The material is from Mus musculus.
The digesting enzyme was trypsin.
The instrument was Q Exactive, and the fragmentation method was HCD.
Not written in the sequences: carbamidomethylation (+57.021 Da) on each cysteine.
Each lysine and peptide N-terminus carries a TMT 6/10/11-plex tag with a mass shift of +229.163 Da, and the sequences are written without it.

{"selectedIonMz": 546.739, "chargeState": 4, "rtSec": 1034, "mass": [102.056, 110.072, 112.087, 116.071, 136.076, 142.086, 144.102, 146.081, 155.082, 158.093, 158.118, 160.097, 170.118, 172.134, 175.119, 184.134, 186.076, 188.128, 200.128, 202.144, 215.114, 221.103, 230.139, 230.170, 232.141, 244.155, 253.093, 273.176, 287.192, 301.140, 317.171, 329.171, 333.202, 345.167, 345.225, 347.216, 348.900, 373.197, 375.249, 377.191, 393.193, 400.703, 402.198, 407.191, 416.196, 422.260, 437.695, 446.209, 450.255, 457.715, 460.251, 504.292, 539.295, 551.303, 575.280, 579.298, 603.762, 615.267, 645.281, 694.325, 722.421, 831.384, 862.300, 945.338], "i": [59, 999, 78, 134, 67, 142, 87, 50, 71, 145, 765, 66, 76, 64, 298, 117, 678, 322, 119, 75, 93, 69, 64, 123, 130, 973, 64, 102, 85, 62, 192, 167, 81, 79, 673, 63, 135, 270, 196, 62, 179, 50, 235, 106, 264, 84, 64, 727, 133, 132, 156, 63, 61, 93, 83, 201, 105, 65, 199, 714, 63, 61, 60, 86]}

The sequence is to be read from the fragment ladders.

With m/z 546.739 and charge 4+, the precursor has a neutral mass of 2182.927 Da.

With water plus a proton (19.018) as the starting point, the y ladder from the C-terminus reads:
y1 175.119: +156.101 = R
y2 232.141: +57.022 = G
y3 345.225: +113.084 = L/I
y4 460.251: +115.026 = D
y5 575.280: +115.029 = D
Last y -> MH+ (whole peptide): 1608.65 = an open gap

b ladder, starting at 1.007 for a proton, read from the N-terminus:
b1 287.192: +286.185 = G with the terminal +229.16
b2 450.255: +163.063 = Y
b3 579.298: +129.043 = E
b4 694.325: +115.027 = D
b5 831.384: +137.059 = H

Across the two ladders, b 831.384 to the complement of y 575.280: 778.28 = an open gap

Sequence with mass gaps: GYEDH{778.28}DDLGR. Read L as L or I.

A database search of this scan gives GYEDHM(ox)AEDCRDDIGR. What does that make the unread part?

The gap of 778.28 is M(ox)AEDC(cam)R, calculated 778.274.
The peptide's calculated mass is 2182.921 Da.

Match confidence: 99%
What each peak is:
| m/z | ion |
|---|---|
| 102.056 | imm(E) |
| 110.072 | imm(H) |
| 112.087 | imm(R-NH3) |
| 136.076 | imm(Y) |
| 158.093 | y1-NH3 |
| 175.119 | y1 |
| 215.114 | y2-NH3 |
| 230.170 | tag ion |
| 232.141 | y2 |
| 253.093 | internal-DH |
| 287.192 | b1 |
| 345.225 | y3 |
| 407.191 | b5-H2O++ |
| 416.196 | b5++ |
| 422.260 | a2 |
| 437.695 | y7-NH3++ |
| 446.209 | y7++ |
| 450.255 | b2 |
| 460.251 | y4 |
| 551.303 | a3 |
| 575.280 | y5 |
| 579.298 | b3 |
| 603.762 | y10++ |
| 694.325 | b4 |
| 831.384 | b5 |